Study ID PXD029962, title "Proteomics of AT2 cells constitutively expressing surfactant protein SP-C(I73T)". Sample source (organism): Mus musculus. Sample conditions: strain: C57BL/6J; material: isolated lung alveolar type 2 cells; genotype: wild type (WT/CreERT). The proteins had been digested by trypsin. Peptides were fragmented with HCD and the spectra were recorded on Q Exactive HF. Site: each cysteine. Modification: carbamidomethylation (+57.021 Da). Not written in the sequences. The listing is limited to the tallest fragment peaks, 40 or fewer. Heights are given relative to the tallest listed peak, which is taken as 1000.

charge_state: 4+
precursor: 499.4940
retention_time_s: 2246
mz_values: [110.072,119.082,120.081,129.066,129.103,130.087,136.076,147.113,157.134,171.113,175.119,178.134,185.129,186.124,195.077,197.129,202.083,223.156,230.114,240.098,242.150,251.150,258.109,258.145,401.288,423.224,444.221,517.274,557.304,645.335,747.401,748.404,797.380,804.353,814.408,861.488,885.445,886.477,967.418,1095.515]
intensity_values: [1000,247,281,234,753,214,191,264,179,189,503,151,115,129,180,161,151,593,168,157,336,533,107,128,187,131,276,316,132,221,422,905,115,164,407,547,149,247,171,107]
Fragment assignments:
y_1: 147.113
y_3: 423.224
y_6: 804.353
y_7: 967.418
y_8: 1095.515
b_2: 230.114
y_1-H2O: 129.103
y_1-NH3: 130.087
y_2-H2O: 258.145
Imm-H: 110.072
Imm-F: 120.081
Imm-Y: 136.076
Top candidate: TQEQISNVKYHEDFEK
Estimated probability: 90%
Formula: C87H131N23O31; Calculated monoisotopic mass: 1993.9381 Da; Precursor mass error: +4.4 ppm; Intensity explained: 31%; From protein: LIM zinc-binding domain-containing Nebulette (Nebl, Q9DC07); Position in protein: 113-128; Neutral mass: 1993.947 Da